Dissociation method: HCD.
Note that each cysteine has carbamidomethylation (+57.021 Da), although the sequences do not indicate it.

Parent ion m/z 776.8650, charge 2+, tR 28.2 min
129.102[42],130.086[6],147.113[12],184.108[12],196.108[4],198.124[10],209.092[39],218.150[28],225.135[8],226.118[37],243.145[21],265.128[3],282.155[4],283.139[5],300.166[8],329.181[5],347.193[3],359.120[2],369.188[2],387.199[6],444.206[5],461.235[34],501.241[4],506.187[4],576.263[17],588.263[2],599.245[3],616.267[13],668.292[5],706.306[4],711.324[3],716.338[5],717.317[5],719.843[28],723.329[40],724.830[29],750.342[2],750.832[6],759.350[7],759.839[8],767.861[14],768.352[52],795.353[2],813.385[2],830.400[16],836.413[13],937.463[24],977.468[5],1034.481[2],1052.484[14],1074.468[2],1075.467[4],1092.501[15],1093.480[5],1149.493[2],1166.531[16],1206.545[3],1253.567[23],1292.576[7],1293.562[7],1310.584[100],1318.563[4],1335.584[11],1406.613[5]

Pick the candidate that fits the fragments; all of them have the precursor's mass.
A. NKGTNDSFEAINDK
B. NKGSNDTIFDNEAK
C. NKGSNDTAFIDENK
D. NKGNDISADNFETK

The answer is B. The b and y ion matches total 9 for A, 26 for B, 16 for C and 7 for D.

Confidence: firm
Peaks accounted for: [(147.113, "y1"), (218.150, "y2"), (347.193, "y3"), (461.235, "y4"), (576.263, "y5"), (723.329, "y6"), (836.413, "y7"), (937.463, "y8"), (1052.484, "y9"), (1166.531, "y10"), (1253.567, "y11"), (1310.584, "y12"), (719.843, "y13(2+)"), (243.145, "b2"), (300.166, "b3"), (387.199, "b4"), (501.241, "b5"), (616.267, "b6"), (717.317, "b7"), (830.400, "b8"), (977.468, "b9"), (1092.501, "b10"), (1206.545, "b11"), (1335.584, "b12"), (668.292, "b12(2+)"), (1406.613, "b13"), (129.102, "y1-18"), (130.086, "y1-17"), (329.181, "y3-18"), (444.206, "y4-17"), (706.306, "y6-17"), (1034.481, "y9-18"), (1292.576, "y12-18"), (1293.562, "y12-17"), (711.324, "y13-17(2+)"), (225.135, "b2-18"), (226.118, "b2-17"), (282.155, "b3-18"), (283.139, "b3-17"), (369.188, "b4-18"), (599.245, "b6-17"), (1075.467, "b10-17"), (1318.563, "b12-17"), (767.861, "prec-18(2+)"), (768.352, "prec-17(2+)"), (359.120, "internal DNE"), (506.187, "internal FDNE")]